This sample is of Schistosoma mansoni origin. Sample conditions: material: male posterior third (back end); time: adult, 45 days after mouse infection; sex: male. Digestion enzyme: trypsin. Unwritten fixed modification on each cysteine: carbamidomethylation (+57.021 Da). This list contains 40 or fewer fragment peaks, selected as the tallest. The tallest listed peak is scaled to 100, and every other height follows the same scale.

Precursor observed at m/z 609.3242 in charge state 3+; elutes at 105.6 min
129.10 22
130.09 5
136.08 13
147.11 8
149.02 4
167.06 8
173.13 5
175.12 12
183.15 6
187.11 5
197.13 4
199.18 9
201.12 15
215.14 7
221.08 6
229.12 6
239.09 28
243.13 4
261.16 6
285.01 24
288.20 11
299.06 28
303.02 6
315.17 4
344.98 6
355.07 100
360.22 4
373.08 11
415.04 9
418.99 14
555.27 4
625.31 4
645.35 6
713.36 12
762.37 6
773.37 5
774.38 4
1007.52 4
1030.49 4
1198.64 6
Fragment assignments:
y1-H2O	129.10
y1-NH3	130.09
y1	147.11
a2	201.12
b2	229.12
y3-NH3	315.17
b12-NH3++	625.31
Ranked matches:
1. VEPLKLDGLGEN(+0.98)DLNAK 0.30
2. VEPLKLDGLGENDLNAK with an M+1 precursor 0.15
3. VEPLKLDGLGENDLN(+0.98)AK 0.10
Neutral mass: 1824.951 Da